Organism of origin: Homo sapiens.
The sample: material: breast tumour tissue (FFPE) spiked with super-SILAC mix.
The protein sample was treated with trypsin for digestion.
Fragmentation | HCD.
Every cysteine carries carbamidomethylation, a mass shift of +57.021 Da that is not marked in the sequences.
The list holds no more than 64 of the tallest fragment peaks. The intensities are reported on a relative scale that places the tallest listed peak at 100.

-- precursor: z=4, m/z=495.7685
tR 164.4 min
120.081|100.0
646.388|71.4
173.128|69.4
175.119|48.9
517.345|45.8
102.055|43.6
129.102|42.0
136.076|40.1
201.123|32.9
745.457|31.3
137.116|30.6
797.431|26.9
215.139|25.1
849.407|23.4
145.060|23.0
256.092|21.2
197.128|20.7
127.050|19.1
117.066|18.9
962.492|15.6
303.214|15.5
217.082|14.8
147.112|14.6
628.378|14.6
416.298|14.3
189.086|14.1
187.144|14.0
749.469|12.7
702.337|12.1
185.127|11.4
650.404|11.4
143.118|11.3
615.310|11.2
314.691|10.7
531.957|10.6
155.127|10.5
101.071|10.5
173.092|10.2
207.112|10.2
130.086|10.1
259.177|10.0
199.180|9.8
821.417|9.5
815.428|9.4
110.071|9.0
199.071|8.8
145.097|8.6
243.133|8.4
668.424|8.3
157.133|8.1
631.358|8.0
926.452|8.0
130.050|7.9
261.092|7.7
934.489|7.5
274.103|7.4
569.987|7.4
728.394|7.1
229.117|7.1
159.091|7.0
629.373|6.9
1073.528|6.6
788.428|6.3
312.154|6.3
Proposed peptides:
#1 GSELSERIESFVETLKR, probability 99%
Mods: none
Chemical formula: C85H142N24O30
Monoisotopic mass: 1979.0324 Da
Backbone bonds with an ion: 9 of 16
Protein: Translation initiation factor eIF2B subunit beta (EIF2B2, P49770)
Species: Homo sapiens
Measured neutral mass: 1979.045 Da
Assignments:
175.119 → y1
303.214 → y2
416.298 → y3
517.345 → y4
259.177 → y4^2
646.388 → y5
745.457 → y6
797.431 → y13^2
531.957 → y13^3
145.060 → b2
274.103 → b3
628.378 → y5-18
314.691 → y5-18^2
788.428 → y13-18^2
127.050 → b2-18
256.092 → b3-18
117.066 → a2
173.128 → internal LS-28
187.144 → internal TL-28
189.086 → internal SE-28
197.128 → internal TL-18
199.071 → internal SE-18
201.123 → internal LS
215.139 → internal TL
217.082 → internal SE
229.117 → internal VE
243.133 → internal EL
102.055 → immonium E
120.081 → immonium F